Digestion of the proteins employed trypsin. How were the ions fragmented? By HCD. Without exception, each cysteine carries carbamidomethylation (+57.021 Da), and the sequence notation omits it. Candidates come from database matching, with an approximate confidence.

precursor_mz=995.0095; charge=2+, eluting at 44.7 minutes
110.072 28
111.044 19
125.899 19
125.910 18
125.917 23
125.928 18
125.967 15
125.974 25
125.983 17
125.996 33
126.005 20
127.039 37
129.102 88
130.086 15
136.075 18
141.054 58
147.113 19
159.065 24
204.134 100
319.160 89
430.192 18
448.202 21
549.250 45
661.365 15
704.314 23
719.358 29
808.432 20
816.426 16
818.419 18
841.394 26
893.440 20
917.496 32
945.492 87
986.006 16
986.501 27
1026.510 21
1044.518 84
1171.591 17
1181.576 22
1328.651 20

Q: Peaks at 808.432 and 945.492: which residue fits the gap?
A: The gap is 137.060, which matches histidine (H), residue mass 137.059.

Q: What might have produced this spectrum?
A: KLYGAQFHPEVGLTEN[+0.9840]GK (prob. 99%)

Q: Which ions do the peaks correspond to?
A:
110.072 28 H immonium
111.044 19 none
125.899 19 none
125.910 18 none
125.917 23 none
125.928 18 none
125.967 15 none
125.974 25 none
125.983 17 none
125.996 33 none
126.005 20 none
127.039 37 none
129.102 88 y1-H2O
130.086 15 y1-NH3
136.075 18 Y immonium
141.054 58 none
147.113 19 y1
159.065 24 none
204.134 100 y2
319.160 89 y3
430.192 18 y4-H2O
448.202 21 y4
549.250 45 y5
661.365 15 b6
704.314 23 none
719.358 29 y7
808.432 20 b7
816.426 16 none
818.419 18 y8
841.394 26 none
893.440 20 b16++
917.496 32 a8
945.492 87 b8
986.006 16 p-H2O++
986.501 27 p-NH3++
1026.510 21 y10-H2O
1044.518 84 y10
1171.591 17 b10
1181.576 22 y11
1328.651 20 y12

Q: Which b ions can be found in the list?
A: b6, b7, b8, b10 and b16.

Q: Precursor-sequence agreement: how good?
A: Using the theoretical m/z of 995.0074, one obtains an error of +2.1 ppm.

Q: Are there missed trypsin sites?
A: Uncut after K1; total 1.